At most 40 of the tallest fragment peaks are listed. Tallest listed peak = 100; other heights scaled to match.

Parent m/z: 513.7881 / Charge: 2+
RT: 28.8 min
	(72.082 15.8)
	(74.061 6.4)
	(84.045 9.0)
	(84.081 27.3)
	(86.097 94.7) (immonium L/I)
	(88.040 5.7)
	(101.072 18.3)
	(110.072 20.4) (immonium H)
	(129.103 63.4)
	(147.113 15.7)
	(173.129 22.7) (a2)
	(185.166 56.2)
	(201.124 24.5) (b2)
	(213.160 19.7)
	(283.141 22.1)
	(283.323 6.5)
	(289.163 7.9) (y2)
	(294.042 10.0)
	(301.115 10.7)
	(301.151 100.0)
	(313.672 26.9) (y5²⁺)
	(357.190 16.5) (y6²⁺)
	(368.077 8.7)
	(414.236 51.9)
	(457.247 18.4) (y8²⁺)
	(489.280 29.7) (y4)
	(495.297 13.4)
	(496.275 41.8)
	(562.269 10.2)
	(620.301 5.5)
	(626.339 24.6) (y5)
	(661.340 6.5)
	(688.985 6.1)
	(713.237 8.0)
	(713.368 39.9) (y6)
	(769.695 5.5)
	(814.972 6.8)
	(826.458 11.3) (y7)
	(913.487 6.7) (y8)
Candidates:
1. LSLSHSLNR - confident
Intensity explained: 38%
Protein's organism: Plasmodium falciparum

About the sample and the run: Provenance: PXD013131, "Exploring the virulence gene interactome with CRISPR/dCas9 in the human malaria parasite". The sample derives from Plasmodium falciparum 3D7. Conditions of this sample: strain: 3D7. The digestion used trypsin. Which instrument and fragmentation? Q Exactive HF-X and HCD.